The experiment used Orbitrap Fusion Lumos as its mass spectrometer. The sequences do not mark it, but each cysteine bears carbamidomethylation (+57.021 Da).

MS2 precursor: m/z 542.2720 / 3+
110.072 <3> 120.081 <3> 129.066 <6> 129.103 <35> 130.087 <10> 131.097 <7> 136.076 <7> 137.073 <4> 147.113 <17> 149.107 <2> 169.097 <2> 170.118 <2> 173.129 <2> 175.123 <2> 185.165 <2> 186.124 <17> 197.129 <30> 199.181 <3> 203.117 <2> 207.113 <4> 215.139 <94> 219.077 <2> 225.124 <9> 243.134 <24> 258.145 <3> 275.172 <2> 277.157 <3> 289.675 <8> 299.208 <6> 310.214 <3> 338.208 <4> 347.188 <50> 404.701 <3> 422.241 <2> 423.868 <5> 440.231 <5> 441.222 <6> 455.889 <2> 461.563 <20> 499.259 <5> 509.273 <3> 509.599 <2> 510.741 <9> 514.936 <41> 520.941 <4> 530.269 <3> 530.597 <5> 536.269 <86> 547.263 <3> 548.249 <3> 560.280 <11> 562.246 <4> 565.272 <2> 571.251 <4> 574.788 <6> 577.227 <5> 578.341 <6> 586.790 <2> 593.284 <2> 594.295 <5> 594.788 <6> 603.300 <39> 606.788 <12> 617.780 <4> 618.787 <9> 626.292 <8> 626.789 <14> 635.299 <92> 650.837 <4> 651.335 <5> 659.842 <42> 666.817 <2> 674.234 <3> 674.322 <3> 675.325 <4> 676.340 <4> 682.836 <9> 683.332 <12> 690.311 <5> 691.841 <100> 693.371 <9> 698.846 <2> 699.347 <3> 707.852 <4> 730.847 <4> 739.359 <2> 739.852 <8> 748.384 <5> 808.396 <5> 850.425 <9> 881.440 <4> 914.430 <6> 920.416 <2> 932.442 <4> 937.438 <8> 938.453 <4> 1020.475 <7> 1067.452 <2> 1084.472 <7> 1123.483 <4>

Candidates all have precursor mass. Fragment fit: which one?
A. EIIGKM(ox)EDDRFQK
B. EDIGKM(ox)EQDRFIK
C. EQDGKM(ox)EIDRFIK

Best fit: A
How many b and y ions does each candidate match? 18 for A, 5 for B and 4 for C.

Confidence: 99%
Assignments: 120.081 F immonium, 129.103 y1-H2O, 130.087 y1-NH3, 147.113 y1, 186.124 int(GK), 215.139 a2, 225.124 b2-H2O, 243.134 b2, 258.145 y2-NH3, 275.172 y2, 289.675 y4^2, 299.208 int(IGK), 338.208 b3-H2O, 347.188 y5^2, 404.701 y6^2, 422.241 y3, 423.868 y10^3, 461.563 y11^3, 499.259 y12^3, 520.941 precursor-CH4SO^3, 536.269 precursor-H2O^3, 547.263 int(DRFQ), 574.788 y9-CH4SO^2, 578.341 y4, 593.284 b10-H2O^2, 603.300 y10-CH4SO^2, 606.788 y9^2, 626.292 y10-H2O^2, 626.789 y10-NH3^2, 635.299 y10^2, 659.842 y11-CH4SO^2, 666.817 b11-H2O^2, 676.340 y5-NH3, 682.836 y11-H2O^2, 683.332 y11-NH3^2, 691.841 y11^2, 693.371 y5, 730.847 b12-H2O^2, 739.852 b12^2, 748.384 y12^2, 808.396 y6, 914.430 b8-H2O, 920.416 y7-NH3, 932.442 b8, 937.438 y7, 938.453 y7 iso1, 1020.475 y8-CH4SO, 1067.452 y8-NH3, 1084.472 y8